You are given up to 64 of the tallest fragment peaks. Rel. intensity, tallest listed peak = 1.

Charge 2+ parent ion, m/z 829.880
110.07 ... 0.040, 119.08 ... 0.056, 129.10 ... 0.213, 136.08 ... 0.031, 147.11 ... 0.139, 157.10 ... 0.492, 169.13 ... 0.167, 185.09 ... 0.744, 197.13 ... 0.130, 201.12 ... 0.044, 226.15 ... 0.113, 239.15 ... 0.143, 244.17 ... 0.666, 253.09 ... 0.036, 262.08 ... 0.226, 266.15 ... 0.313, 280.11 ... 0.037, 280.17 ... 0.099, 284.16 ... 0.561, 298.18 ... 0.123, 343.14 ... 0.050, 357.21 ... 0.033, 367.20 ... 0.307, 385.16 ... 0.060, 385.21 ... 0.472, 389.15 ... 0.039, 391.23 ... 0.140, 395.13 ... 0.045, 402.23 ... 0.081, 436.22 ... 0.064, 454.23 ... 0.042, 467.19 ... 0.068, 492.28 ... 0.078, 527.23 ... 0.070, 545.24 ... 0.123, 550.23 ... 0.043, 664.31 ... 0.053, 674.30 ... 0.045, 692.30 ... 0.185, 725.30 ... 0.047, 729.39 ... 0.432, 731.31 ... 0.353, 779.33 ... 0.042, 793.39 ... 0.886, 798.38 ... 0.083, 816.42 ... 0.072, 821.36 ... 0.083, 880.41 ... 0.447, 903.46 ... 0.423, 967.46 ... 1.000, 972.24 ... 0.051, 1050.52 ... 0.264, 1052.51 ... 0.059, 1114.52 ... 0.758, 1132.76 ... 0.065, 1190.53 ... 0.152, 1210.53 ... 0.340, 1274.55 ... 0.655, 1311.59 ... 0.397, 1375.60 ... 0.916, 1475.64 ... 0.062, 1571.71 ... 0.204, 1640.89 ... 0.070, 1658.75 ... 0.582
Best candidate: SPVTC[+57.0215]FSSPGM[+15.9949]TFPK
Reliability: almost certain
Lower-ranked matches: n/a
Modifications: carbamidomethylation on C5 and oxidation on M11; Theoretical neutral mass: 1657.7480 Da; Share of listed intensity explained: 84%; Protein's organism: Drosophila melanogaster; Precursor neutral mass: 1657.745 Da
Identified fragments: y1-H2O 129.10, y1 147.11, a2 157.10, internal PV-CO 169.13, b2 185.09, internal PV 197.13, internal VT 201.12, y2-H2O 226.15, y2 244.17, internal TC[+57.0215] 262.08, b3-H2O 266.15, internal PVT-H2O 280.17, b3 284.16, internal PVT 298.18, a4 357.21, b4-H2O 367.20, b4 385.21, internal SPGM[+15.9949] 389.15, y3 391.23, internal C[+57.0215]FS 395.13, y4 492.28, b5-H2O 527.23, b5 545.24, internal PGM[+15.9949]TF 550.23, a6 664.31, b6-H2O 674.30, b6 692.30, y7-CH4SO 729.39, b7 779.33, y7 793.39, y8-CH4SO 816.42, p-NH3++ 821.36, y8 880.41, y9-CH4SO 903.46, y9 967.46, y10-CH4SO 1050.52, y10 1114.52, y11 1274.55, y12 1375.60, y14 1571.71, p 1658.75

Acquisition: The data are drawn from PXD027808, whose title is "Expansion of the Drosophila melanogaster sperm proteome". Biological source: Drosophila melanogaster. The sample: strain: w1118; material: sperm from seminal vesicles; time: 7 days old; medium: cornmeal medium. The digestion used trypsin. Analysis was carried out on Q Exactive.